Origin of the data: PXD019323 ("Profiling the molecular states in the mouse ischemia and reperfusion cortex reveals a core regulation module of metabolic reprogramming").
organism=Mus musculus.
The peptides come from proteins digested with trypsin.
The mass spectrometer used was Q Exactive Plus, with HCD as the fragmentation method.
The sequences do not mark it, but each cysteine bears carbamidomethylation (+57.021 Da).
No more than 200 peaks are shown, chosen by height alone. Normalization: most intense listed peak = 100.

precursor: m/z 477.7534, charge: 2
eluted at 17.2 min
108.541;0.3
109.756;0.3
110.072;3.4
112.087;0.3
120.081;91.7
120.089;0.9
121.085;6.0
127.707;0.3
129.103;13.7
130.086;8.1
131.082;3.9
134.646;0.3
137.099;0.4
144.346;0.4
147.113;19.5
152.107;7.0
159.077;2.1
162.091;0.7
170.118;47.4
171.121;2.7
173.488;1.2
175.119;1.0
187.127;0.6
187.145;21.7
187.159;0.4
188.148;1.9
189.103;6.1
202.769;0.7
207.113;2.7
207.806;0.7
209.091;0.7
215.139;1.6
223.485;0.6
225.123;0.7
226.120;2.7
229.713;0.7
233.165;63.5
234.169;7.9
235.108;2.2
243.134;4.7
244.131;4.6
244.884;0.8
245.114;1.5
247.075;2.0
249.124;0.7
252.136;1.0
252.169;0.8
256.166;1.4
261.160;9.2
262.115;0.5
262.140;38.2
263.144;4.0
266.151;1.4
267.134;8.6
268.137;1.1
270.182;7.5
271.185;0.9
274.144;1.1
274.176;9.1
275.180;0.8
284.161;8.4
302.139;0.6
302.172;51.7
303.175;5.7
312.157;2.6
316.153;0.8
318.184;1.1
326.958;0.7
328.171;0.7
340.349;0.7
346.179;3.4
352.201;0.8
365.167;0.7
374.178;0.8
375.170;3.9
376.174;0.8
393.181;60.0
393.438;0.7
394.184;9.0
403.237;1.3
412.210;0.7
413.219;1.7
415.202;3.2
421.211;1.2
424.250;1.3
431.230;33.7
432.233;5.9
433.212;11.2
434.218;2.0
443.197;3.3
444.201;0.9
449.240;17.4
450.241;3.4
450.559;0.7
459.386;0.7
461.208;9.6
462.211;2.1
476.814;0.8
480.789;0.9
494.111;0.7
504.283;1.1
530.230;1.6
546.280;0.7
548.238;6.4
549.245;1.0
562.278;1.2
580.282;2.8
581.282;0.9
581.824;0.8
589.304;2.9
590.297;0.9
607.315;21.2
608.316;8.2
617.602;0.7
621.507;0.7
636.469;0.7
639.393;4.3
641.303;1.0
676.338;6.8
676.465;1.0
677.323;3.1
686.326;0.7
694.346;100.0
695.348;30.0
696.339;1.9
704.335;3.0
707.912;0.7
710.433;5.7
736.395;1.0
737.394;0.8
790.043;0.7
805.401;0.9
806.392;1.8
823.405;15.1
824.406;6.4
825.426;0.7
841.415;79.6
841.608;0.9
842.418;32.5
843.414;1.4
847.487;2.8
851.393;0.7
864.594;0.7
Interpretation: IFSK[+86.0368]MDK
Certainty: 90%
Other candidates: none
Mass error: +3.2 ppm
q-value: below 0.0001
Species: Mus musculus
Stretches of unproven order: none
Peak identities: {"120.081": "F immonium", "121.085": "F immonium iso1", "129.103": "y1-H2O", "130.086": "y1-NH3", "147.113": "y1", "207.113": "int FS-CO", "233.165": "a2", "234.169": "a2 iso1", "235.108": "int FS", "244.131": "y2-H2O", "245.114": "y2-NH3", "247.075": "int MD", "261.160": "b2", "262.140": "y2", "263.144": "y2 iso1", "274.176": "int SK[+86.0368]-CO", "275.180": "int SK[+86.0368]-CO iso1", "284.161": "int SK[+86.0368]-H2O", "302.172": "int SK[+86.0368]", "303.175": "int SK[+86.0368] iso1", "318.184": "int K[+86.0368]M-CO", "346.179": "int K[+86.0368]M", "375.170": "y3-H2O", "376.174": "y3-H2O iso1", "393.181": "y3", "394.184": "y3 iso1", "412.210": "y6-H2O++", "415.202": "int SK[+86.0368]M-H2O", "421.211": "y6++", "431.230": "int FSK[+86.0368]-H2O", "432.233": "int FSK[+86.0368]-H2O iso1", "433.212": "int SK[+86.0368]M", "434.218": "int SK[+86.0368]M iso1", "449.240": "int FSK[+86.0368]", "450.241": "int FSK[+86.0368] iso1", "461.208": "int K[+86.0368]MD", "462.211": "int K[+86.0368]MD iso1", "548.238": "int SK[+86.0368]MD", "549.245": "int SK[+86.0368]MD iso1", "580.282": "int FSK[+86.0368]M", "581.282": "int FSK[+86.0368]M iso1", "589.304": "y4-H2O", "607.315": "y4", "608.316": "y4 iso1", "676.338": "b5-NH3", "677.323": "y5-NH3", "694.346": "y5", "695.348": "y5 iso1", "823.405": "y6-H2O", "824.406": "y6-H2O iso1", "841.415": "y6", "842.418": "y6 iso1", "843.414": "y6 iso2"}